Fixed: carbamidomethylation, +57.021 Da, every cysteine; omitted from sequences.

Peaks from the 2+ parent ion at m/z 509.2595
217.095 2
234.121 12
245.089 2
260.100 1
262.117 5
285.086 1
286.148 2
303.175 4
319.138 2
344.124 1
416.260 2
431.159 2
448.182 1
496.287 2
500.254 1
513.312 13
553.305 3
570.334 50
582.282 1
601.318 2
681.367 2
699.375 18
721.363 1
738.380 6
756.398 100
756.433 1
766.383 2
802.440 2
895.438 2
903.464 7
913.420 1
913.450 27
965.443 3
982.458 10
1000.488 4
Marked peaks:
mz,ion
234.12,a2
245.09,b2-NH3
262.12,b2
286.15,y2-NH3
303.18,y2
319.14,b3
416.26,y3
448.18,b4
496.29,y4-NH3
500.25,precursor-H2O 2+
513.31,y4
553.31,y5-NH3
570.33,y5
681.37,y6-H2O
699.38,y6
738.38,y7-H2O
756.40,y7
903.46,y8
Top hit: NFGEGPIQR
Probability: 99%
PTMs: none; Calculated mass: 1016.5039 Da; Error: +0.5 ppm; Bond coverage: 7 of 8; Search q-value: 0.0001; From protein: Succinate dehydrogenase flavoprotein subunit (CCNA_03642, A0A0H3CCQ9); Organism: Caulobacter vibrioides; Observed mass: 1016.504 Da

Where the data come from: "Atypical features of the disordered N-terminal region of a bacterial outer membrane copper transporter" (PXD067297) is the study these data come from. Sample organism: Caulobacter vibrioides NA1000. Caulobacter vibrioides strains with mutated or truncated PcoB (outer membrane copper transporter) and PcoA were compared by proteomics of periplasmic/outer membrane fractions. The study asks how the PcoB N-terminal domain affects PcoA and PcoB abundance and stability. Sample conditions: strain: NA1000; medium: PYE. Cleaved with trypsin. MS used: timsTOF Pro.